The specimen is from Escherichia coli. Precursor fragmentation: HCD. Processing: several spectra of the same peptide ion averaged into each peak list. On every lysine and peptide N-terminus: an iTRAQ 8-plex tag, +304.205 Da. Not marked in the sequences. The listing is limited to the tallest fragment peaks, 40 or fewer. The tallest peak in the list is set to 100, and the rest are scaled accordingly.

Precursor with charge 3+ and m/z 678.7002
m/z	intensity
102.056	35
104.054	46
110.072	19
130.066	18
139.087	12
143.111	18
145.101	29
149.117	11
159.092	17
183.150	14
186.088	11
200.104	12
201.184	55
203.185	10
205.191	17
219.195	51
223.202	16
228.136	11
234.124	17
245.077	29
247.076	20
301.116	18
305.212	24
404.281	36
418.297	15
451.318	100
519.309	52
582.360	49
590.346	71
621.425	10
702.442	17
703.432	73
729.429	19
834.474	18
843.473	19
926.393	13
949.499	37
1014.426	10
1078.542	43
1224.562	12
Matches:
1. VDALMDEINFMK | confident
Chemical formula: C76[13C]14H148N20[15N]2O26S2
Annotation:
451.318,y1
703.432,b4
590.346,b3
519.309,b2
582.360,y2
104.054,immonium M
1078.542,b7
949.499,b6
404.281,b1
102.056,immonium E
245.077,int. DE
305.212,tag ion
247.076,int. MD
843.473,y4
729.429,y3
834.474,b5
228.136,int. IN